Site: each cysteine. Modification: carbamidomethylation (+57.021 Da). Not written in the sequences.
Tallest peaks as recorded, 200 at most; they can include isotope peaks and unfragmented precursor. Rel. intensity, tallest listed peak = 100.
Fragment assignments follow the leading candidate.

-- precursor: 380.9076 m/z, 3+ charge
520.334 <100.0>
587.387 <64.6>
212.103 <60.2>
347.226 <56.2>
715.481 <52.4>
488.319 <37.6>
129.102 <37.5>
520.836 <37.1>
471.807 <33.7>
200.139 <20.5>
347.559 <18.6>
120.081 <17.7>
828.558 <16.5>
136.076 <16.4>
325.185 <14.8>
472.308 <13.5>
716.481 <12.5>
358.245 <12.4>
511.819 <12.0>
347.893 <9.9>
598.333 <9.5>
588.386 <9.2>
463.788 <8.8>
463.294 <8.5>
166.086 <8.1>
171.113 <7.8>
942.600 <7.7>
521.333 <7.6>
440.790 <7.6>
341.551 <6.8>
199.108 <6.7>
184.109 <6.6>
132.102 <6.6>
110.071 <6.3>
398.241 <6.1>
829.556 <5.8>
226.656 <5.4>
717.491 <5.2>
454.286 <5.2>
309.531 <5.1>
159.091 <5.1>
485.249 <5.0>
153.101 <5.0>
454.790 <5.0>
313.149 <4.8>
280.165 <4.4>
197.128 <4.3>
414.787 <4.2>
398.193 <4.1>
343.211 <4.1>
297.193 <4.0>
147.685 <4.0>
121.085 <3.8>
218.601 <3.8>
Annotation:
y1 +L 132.102
y4 +SRL 488.319
y5 +V 587.387
y6 +K 715.481
y6++ 358.245
y7 +I 828.558
y7++ 414.787
y8 +N 942.600
y8++ 471.807
y9++ +P 520.334
y9+++ 347.226
b2 +TP 199.108
b3 +N 313.149
y8-NH3++ 463.294
y9-NH3++ 511.819
a2 171.113
PN-CO internal 184.109
PN internal 212.103
PNI internal 325.185
VSR internal 343.211
y9+++ M+1 347.559
y9+++ M+2 347.893
y8++ M+1 472.308
y9++ M+1 520.836
y9++ M+2 521.333
y5 M+1 588.386
y6 M+1 716.481
y6 M+2 717.491
y7 M+1 829.556
Match: TPNIKVSRLL
Assignment confidence: 99%
Modified residues: none
Calculated mass: 1139.7026 Da
Precursor error: -1.5 ppm
Bonds covered: 7 of 9
Protein's organism: Homo sapiens

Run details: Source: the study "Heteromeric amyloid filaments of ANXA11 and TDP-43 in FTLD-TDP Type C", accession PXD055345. Species: Homo sapiens. Experimental condition: material: prefrontal cortex, sarkosyl-insoluble filament extract; clinical group: FTLD-TDP type C; extract: sarkosyl-insoluble, chymotrypsin digest; fraction: 1. Peptides were generated by digestion with chymotrypsin. The fragmentation method was HCD, and the measurements were made on Q Exactive Plus.